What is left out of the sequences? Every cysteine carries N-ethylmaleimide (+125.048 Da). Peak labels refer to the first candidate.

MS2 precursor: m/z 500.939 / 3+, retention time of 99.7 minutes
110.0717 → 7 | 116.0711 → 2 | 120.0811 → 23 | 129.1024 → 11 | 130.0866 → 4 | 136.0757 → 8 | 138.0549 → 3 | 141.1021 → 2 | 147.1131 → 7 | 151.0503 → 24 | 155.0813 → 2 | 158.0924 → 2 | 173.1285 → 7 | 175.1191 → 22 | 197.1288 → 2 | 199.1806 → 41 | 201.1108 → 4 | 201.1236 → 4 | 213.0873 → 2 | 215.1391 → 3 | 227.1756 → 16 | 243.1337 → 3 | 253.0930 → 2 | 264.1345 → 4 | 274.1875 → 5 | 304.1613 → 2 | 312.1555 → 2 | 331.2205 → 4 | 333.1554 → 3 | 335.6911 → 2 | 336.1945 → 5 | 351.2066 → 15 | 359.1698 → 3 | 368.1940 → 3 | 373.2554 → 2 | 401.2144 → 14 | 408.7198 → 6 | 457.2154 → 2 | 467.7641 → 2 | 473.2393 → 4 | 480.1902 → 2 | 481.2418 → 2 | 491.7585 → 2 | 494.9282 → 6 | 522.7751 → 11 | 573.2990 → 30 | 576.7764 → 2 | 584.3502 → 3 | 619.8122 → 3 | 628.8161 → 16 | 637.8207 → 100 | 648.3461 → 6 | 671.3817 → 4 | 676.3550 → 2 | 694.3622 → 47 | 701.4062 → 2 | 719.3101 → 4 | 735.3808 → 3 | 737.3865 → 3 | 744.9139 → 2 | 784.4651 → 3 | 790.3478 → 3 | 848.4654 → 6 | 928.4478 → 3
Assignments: 175.1191: y1 +R, 331.2205: y2 +R, 701.4062: y5 +IQE, 351.2066: y5(2+), 408.7198: y6(2+) +D, 473.2393: y7(2+) +E, 522.7751: y8(2+) +V, 573.2990: y9(2+) +T, 637.8207: y10(2+) +E, 694.3622: y11(2+) +L, 227.1756: b2 +IL, 158.0924: y1-NH3, 928.4478: y7-NH3, 628.8161: y10-H2O(2+), 199.1806: a2, 173.1285: internal TV-CO, 201.1236: internal TV, 215.1391: internal LE-CO, 243.1337: internal LE
Match: ILETVEDIQERR (0.99)
Formula: C63H109N19O23
Matched intensity: 62%
Cleavages seen: 9 of 11
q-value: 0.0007
Protein: Spectrin alpha chain (alpha-Spec, P13395)
Location: 11-22
Precursor neutral mass: 1499.795 Da
Order not shown by the fragments: I8-E10

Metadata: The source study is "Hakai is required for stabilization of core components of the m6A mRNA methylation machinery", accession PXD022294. Sample from Drosophila melanogaster. Conditions of this sample: strain: S2R+; material: cells; genotype: control knockdown (lacZ dsRNA). enzyme=trypsin. Which instrument and fragmentation? Q Exactive Plus and HCD.